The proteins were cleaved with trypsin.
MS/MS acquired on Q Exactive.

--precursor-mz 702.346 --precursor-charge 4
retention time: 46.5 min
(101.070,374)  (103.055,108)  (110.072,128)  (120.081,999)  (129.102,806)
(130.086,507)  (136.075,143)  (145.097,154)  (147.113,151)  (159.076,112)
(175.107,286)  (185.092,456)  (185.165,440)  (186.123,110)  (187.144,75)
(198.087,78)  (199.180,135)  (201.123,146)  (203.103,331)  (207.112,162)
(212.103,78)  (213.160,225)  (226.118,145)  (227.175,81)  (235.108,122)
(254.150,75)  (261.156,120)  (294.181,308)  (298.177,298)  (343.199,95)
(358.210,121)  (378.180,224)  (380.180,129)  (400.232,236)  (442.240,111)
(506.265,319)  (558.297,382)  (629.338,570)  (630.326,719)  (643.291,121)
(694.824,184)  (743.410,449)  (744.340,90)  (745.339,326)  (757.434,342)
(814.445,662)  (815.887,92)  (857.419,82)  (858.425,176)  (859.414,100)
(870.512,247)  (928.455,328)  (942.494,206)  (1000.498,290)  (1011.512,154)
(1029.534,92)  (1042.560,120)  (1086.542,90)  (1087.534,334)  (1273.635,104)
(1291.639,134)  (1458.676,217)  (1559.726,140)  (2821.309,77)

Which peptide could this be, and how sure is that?
1. STVRADIAQSFATADDDGDIKAGTPAGR (secure)

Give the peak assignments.
101.070 [Imm-Q], 120.081 [Imm-F], 226.118 [internal PAG], 358.210 [internal KAGT], 400.232 [y4], 442.240 [internal VRAD], 506.265 [b10-H2O++], 558.297 [y6], 629.338 [y7], 630.326 [b6], 743.410 [b7], 757.434 [y8], 814.445 [b8], 815.887 [y17++], 870.512 [y9], 942.494 [b9], 1011.512 [b10-H2O], 1029.534 [b10], 1042.560 [y11], 1458.676 [y15], 1559.726 [y16]

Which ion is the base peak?
At m/z 120.081 the ion is Imm-F, which denotes the immonium ion of phenylalanine.

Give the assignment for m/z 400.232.
What appears at m/z 400.232 is y4, namely the last 4 residues (PAGR), charge 1+.